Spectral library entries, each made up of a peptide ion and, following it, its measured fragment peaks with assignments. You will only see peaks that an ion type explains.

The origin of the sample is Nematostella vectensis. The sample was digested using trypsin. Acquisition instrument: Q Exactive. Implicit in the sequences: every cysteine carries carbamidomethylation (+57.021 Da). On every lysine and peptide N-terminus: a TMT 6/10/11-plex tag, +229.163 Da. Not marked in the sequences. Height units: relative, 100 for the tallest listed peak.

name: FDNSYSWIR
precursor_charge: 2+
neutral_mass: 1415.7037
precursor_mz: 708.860
mz: [112.087, 120.080, 136.075, 158.092, 159.091, 175.118, 230.169, 271.175, 377.238, 492.264, 693.337, 856.401, 925.445, 943.432, 1040.474, 1101.512, 1129.508]
y: [12, 43, 40, 15, 64, 87, 100, 9, 9, 28, 16, 17, 43, 38, 15, 11, 12]
ann: ["imm(R-NH3)", "imm(F)", "imm(Y)", "y1-NH3", "imm(W)", "y1", "whole tag", "y2-NH3", "b1", "b2", "b4", "b5", "y7", "b6", "y8", "a7", "b7"]
Conf.: confident

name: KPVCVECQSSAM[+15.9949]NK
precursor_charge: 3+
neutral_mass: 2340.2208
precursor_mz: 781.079
mz: [230.169, 376.274, 490.317, 559.431, 573.354, 587.426, 637.351, 644.391, 708.387, 731.425, 755.552, 783.545, 795.420, 818.454, 882.452, 915.583, 943.577, 946.513, 1014.650, 1042.644, 1106.542, 1143.691, 1171.686, 1303.721, 1331.717, 1528.798, 1546.804, 1615.826, 1633.836]
y: [95, 35, 49, 34, 52, 93, 20, 43, 14, 41, 21, 29, 19, 50, 18, 25, 82, 14, 34, 49, 19, 26, 100, 35, 52, 14, 27, 19, 14]
ann: ["whole tag", "y1", "y2", "a1", "y3-CH4SO", "b1", "y3", "y4-CH4SO", "y4", "y5-CH4SO", "a3", "b3", "y5", "y6-CH4SO", "y6", "a4", "b4", "y7-CH4SO", "a5", "b5", "y8-CH4SO", "a6", "b6", "a7", "b7", "b9-H2O", "b9", "b10-H2O", "b10"]
Conf.: confident

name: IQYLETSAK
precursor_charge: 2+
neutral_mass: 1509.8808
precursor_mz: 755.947
mz: [230.169, 264.133, 292.128, 315.258, 343.253, 376.274, 443.316, 447.311, 471.311, 534.343, 606.378, 634.373, 746.421, 764.432, 848.505, 876.499, 977.546, 1040.578, 1046.568, 1064.579, 1117.604, 1135.615, 1150.626, 1168.636]
y: [100, 2, 3, 33, 48, 28, 5, 14, 43, 19, 11, 25, 5, 22, 4, 22, 9, 20, 4, 7, 5, 5, 4, 22]
ann: ["whole tag", "QY-CO internal", "QY internal", "a1", "b1", "y1", "a2", "y2", "b2", "y3", "a3", "b3", "y5-H2O", "y5", "a5", "b5", "b6", "y7", "b7-H2O", "b7", "b8-H2O", "b8", "y8-H2O", "y8"]
Conf.: confident